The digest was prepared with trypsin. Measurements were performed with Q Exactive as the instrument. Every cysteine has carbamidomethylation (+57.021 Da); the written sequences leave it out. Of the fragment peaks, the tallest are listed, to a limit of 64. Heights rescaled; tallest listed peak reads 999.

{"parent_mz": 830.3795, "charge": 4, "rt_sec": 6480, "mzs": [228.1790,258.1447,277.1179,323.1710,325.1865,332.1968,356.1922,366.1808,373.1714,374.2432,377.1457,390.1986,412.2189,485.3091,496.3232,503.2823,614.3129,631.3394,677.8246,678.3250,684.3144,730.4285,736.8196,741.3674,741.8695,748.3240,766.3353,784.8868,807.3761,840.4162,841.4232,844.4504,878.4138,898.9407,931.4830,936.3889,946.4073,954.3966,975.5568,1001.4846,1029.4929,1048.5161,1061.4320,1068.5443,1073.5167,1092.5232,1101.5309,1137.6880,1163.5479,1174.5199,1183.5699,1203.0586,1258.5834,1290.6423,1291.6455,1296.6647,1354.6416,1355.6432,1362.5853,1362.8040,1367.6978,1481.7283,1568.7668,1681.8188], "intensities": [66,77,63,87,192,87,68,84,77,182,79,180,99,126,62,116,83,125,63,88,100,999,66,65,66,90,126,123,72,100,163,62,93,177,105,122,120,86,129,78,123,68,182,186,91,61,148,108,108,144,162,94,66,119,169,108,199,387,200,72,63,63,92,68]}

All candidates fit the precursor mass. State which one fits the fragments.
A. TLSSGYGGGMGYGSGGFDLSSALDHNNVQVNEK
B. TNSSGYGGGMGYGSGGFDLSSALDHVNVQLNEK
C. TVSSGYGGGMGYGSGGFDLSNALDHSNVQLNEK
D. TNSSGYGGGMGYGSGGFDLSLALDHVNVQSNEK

C

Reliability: firm
Fragment assignments: 390.1986 (y_3); 503.2823 (y_4); 631.3394 (y_5); 844.4504 (y_7); 931.4830 (y_8); 1068.5443 (y_9); 1183.5699 (y_10); 1296.6647 (y_11); 1367.6978 (y_12); 1481.7283 (y_13); 741.3674 (y_13++); 1568.7668 (y_14); 784.8868 (y_14++); 841.4232 (y_15++); 898.9407 (y_16++); 1029.4929 (y_19++); 1101.5309 (y_21++); 766.3353 (b_9); 954.3966 (b_11); 258.1447 (y_2-H2O); 373.1714 (y_3-NH3); 614.3129 (y_5-NH3); 1092.5232 (y_21-H2O++); 1203.0586 (y_23-NH3++); 748.3240 (b_9-H2O); 936.3889 (b_11-H2O); 356.1922 (internal QLN); 377.1457 (internal GGFD); 741.8695 (y_13++ 13C)